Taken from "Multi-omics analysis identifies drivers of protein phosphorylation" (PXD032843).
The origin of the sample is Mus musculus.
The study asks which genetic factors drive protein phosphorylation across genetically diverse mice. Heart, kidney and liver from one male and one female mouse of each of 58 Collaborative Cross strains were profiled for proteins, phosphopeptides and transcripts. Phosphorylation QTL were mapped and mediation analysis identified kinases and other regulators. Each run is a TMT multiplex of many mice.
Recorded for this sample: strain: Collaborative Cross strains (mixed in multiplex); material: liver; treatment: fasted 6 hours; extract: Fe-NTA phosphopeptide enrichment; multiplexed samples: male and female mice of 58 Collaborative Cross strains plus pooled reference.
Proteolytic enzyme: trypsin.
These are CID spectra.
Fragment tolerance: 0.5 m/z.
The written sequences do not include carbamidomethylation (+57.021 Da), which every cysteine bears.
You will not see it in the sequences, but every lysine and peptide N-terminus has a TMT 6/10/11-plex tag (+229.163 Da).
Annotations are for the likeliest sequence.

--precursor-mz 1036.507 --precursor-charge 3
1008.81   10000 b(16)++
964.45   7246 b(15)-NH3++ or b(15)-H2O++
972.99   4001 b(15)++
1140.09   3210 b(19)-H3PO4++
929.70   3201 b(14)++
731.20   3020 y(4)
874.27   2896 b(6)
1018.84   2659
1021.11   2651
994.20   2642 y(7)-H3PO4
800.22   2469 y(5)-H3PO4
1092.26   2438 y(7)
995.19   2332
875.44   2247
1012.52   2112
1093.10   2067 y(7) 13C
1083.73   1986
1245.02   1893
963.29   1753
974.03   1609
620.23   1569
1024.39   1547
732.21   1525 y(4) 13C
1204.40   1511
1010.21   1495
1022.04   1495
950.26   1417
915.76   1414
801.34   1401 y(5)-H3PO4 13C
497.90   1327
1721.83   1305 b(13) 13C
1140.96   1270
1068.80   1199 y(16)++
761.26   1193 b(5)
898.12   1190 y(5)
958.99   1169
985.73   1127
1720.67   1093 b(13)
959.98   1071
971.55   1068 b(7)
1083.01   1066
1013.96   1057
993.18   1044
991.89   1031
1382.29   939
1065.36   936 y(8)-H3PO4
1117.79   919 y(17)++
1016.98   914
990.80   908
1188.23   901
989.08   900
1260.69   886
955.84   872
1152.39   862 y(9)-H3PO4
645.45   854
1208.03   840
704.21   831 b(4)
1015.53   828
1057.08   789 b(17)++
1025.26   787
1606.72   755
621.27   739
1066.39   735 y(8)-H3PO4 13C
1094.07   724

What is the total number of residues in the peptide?
23 amino acid residues.

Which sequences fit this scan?
TLFLGIPDENFEDHSAPPS(+79.97)PEEK
Certainty: 98%

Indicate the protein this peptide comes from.
Mitogen-activated protein kinase kinase kinase 5 (Map3k5, O35099), residues 1022 to 1044.

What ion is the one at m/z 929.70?
m/z 929.70 corresponds to b(14)++, i.e. the first 14 residues (TLFLGIPDENFEDH), charge 2+.

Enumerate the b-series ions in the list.
b4, b5, b6, b7, b13, b14, b15, b16 and b17.